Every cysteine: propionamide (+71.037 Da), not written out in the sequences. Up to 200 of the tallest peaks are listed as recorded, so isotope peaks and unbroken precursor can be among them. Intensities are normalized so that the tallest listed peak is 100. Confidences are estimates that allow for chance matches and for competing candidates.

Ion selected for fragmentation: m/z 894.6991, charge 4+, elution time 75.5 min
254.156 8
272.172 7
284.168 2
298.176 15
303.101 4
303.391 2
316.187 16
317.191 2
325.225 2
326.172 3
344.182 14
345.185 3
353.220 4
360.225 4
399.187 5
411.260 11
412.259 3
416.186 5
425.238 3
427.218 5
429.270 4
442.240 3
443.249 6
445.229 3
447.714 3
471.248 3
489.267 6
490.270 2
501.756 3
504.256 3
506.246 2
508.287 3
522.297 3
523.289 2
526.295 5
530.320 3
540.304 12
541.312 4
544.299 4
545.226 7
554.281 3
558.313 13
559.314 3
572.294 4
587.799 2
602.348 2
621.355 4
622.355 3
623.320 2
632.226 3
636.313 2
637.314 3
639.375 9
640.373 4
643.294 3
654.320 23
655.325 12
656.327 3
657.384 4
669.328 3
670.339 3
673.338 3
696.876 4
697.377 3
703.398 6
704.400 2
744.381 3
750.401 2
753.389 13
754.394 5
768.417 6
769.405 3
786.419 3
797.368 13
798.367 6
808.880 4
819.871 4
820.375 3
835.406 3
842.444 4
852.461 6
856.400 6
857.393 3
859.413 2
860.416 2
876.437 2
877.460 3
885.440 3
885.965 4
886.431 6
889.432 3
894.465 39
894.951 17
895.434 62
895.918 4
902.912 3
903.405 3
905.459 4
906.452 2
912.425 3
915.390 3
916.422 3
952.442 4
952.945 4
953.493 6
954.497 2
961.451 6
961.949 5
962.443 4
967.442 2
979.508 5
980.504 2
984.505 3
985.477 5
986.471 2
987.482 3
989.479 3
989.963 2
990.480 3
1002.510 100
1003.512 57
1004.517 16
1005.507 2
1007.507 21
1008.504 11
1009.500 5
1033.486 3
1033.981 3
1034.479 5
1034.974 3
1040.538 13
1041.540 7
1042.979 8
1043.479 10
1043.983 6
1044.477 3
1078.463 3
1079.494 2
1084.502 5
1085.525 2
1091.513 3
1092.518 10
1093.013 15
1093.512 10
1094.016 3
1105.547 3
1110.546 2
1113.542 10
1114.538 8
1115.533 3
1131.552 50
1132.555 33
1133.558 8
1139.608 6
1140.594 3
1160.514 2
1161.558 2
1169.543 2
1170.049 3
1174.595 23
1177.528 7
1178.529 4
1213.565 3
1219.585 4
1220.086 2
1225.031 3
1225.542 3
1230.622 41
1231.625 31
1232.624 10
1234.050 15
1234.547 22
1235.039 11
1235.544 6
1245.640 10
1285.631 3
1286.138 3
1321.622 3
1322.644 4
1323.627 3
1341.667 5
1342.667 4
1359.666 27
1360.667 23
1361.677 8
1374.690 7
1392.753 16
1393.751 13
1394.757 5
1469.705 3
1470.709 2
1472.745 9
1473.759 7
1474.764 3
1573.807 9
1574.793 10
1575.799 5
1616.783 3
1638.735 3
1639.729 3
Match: RPHDYQPLPGM[+15.9949]SENPSVYVPGVVSTVVPDSAHK (confidence 90%)
Modifications: oxidation on M11
Chemical formula: C158H243N43O50S
Error: +4.4 ppm
Backbone bonds with an ion: 16 of 32
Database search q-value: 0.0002
Order not fixed by the main ion series: R1-D4, Y5-Q6, P9-N14, P15-V17, P20-G21, S24-T25, P28-D29, S30-A31, H32-K33
Ions assigned: {"284.168": "y2", "353.220": "internal-VPGV", "399.187": "b6(2+)", "442.240": "y4", "447.714": "b7(2+)", "504.256": "b8(2+)", "506.246": "b4", "572.294": "b10-H2O(2+)", "636.313": "y6-H2O", "654.320": "y6", "655.325": "y6 13C", "656.327": "y6 13C2", "696.876": "y14(2+)", "697.377": "y14(2+) 13C", "753.389": "y7", "754.394": "y7 13C", "797.368": "b6", "798.367": "b6 13C", "819.871": "b14(2+)", "820.375": "b14(2+) 13C", "852.461": "y8", "902.912": "b16-H2O(2+)", "952.442": "b17-H2O(2+)", "952.945": "b17-H2O(2+) 13C", "961.451": "b17(2+)", "961.949": "b17(2+) 13C", "962.443": "b17(2+) 13C2", "979.508": "a8", "980.504": "a8 13C", "990.480": "b8-NH3", "1007.507": "b8", "1008.504": "b8 13C", "1009.500": "b8 13C2", "1040.538": "y10", "1041.540": "y10 13C", "1042.979": "b18(2+)", "1043.479": "b18(2+) 13C", "1043.983": "b18(2+) 13C2", "1044.477": "b18(2+) 13C3", "1092.518": "b19(2+)", "1093.013": "b19(2+) 13C", "1093.512": "b19(2+) 13C2", "1094.016": "b19(2+) 13C3", "1139.608": "y11", "1169.543": "b21(2+)", "1170.049": "b21(2+) 13C", "1341.667": "y26(2+)", "1392.753": "y14", "1393.751": "y14 13C", "1394.757": "y14 13C2", "1638.735": "b14", "1639.729": "b14 13C"}

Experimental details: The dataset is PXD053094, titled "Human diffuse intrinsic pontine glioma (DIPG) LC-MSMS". Organism(s): Homo sapiens. Digestion enzyme: trypsin. Instrument: Q Exactive HF, HCD.